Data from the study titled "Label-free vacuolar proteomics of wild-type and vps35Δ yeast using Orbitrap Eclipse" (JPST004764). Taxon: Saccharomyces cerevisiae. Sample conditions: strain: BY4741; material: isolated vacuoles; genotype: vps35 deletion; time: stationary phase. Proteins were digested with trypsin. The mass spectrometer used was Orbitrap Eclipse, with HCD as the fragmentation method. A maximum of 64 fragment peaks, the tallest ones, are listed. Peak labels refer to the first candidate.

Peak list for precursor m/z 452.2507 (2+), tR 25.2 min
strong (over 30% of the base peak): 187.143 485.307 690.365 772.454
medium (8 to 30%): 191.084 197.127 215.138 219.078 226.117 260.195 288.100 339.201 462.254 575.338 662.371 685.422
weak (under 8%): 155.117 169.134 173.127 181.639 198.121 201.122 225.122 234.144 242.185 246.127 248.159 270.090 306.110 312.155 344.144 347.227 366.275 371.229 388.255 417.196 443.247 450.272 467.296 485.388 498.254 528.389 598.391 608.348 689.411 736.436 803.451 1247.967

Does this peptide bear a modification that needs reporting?
None to report.

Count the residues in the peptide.
Number of residues: 8.

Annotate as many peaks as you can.
260.195 y(2), 388.255 y(3), 485.307 y(4), 598.391 y(5), 685.422 y(6), 772.454 y(7), 219.078 b(2), 306.110 b(3), 242.185 y(2)-H2O, 371.229 y(3)-NH3, 467.296 y(4)-H2O, 288.100 b(3)-H2O, 191.084 a(2), 443.247 parent-H2O^2+, 173.127 SI-CO internal, 198.121 PQ-CO internal, 201.122 SI internal, 226.117 PQ internal, 339.201 IPQ internal

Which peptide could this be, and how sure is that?
MSSIPQLK, very strong
Probable co-eluting peptide: EISLDTVK [z=2] - 347.227 y(3), 462.254 y(4), 575.338 y(5), 662.371 y(6)